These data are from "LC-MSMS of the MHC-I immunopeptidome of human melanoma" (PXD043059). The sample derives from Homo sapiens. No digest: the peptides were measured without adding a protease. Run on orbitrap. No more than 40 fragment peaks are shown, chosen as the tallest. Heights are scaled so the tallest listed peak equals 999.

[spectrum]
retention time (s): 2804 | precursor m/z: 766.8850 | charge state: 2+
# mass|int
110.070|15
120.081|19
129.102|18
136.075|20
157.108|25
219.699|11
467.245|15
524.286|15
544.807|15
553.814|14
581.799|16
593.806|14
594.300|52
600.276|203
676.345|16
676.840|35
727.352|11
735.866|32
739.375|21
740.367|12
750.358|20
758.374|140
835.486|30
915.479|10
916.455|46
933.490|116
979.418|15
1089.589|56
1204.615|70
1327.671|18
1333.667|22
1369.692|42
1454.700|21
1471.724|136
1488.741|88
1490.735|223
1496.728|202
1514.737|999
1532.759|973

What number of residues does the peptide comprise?
The peptide has 11 residues.

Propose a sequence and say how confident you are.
{"RQLRYTDRDFY": "almost certain"}

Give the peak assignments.
120.08 is imm(F) | 136.08 is imm(Y) | 467.25 is b7^2 | 593.81 is b9-H2O^2 | 594.30 is b9-NH3^2 | 600.28 is y4 | 676.35 is b10^2 | 758.37 is p-NH3^2 | 915.48 is b7-H2O | 916.46 is b7-NH3 | 933.49 is b7 | 979.42 is y7 | 1089.59 is b8 | 1204.62 is b9 | 1333.67 is b10-H2O | 1532.76 is p

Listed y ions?
y4 and y7.

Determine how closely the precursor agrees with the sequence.
Calculation gives m/z 766.8839, hence an error of +1.5 ppm.

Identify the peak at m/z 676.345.
m/z 676.345 represents b10^2, namely the first 10 residues (RQLRYTDRDF), charge 2+.

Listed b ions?
b7, b8, b9 and b10.